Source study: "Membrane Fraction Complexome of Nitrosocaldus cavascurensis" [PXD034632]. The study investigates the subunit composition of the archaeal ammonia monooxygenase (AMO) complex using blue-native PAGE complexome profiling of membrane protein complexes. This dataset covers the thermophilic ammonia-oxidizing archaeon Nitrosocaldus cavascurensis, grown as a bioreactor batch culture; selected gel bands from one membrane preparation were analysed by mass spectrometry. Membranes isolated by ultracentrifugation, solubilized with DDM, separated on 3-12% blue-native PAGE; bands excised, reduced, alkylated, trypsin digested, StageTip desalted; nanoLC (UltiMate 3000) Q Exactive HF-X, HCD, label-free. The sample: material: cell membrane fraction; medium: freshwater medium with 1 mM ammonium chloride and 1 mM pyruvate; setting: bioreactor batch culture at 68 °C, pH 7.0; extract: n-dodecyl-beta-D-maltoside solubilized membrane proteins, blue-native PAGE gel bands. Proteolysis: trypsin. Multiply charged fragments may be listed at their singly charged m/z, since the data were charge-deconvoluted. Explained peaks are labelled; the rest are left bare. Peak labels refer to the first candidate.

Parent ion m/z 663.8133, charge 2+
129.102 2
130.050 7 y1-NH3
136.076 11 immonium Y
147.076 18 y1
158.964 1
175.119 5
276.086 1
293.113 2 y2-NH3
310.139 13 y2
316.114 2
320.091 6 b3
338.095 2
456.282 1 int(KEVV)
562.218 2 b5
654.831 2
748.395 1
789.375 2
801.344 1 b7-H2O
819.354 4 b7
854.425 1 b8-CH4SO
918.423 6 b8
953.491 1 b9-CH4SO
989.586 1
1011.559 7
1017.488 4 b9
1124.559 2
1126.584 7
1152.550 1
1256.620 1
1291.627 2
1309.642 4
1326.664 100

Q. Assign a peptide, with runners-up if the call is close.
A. DGM(ox)IEKEVVYQ
How sure: confident, 99%

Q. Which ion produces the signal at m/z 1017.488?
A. The signal at m/z 1017.488 corresponds to b9, namely the first 9 residues (DGMIEKEVV), charge 1+.

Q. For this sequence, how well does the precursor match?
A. The calculated m/z comes out at 663.8159, for an error of -4.0 ppm.

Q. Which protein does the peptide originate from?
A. Uncharacterized ABC transporter ATP-binding protein TM_0352 (NCAV_1627, A0A2K5AT18), residues 226 to 236.